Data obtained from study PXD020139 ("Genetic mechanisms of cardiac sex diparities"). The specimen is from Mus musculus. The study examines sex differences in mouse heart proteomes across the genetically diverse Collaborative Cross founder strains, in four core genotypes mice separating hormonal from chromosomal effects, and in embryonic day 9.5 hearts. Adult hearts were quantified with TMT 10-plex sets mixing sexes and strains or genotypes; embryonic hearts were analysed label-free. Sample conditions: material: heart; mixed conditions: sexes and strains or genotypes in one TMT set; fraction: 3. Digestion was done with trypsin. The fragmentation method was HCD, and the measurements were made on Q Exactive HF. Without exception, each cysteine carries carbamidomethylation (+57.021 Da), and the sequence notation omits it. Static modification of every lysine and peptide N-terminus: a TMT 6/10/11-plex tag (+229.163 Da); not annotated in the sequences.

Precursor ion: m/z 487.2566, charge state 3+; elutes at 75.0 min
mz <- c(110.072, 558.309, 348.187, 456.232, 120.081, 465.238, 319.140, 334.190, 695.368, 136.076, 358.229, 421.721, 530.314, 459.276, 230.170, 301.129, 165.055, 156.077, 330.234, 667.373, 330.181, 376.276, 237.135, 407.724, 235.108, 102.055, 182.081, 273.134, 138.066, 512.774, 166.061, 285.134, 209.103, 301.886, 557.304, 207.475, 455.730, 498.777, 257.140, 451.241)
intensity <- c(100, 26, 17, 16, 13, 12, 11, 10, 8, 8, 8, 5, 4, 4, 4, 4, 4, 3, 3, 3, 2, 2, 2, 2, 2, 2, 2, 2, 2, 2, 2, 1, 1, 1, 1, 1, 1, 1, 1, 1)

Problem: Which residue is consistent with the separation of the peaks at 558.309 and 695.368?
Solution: The spacing comes out at 137.059. That corresponds to histidine (H), residue mass 137.059.

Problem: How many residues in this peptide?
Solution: Residues: 10.

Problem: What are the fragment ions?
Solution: 102.055 (Imm-E), 110.072 (Imm-H), 120.081 (Imm-F), 136.076 (Imm-Y), 182.081 (y1+), 209.103 (int AH), 230.170 (tag ion), 235.108 (int FS), 237.135 (int VH), 257.140 (int HF-CO), 285.134 (int HF), 301.129 (y2-H2O+), 319.140 (y2+), 330.234 (a1+), 348.187 (b4++), 358.229 (b1+), 421.721 (b5++), 456.232 (b6-H2O++), 459.276 (a2+), 465.238 (b6++), 512.774 (b7-H2O++), 530.314 (a3+), 558.309 (b3+), 667.373 (a4+), 695.368 (b4+)

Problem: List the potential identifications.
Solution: QEAHFSLVHY (prob. 99%)

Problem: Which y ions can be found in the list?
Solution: y1 and y2.

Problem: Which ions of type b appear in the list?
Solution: b1, b3, b4, b5 and b6.

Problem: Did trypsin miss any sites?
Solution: There are none.

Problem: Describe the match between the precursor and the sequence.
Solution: With a calculated m/z of 487.2559, the error comes to +1.4 ppm.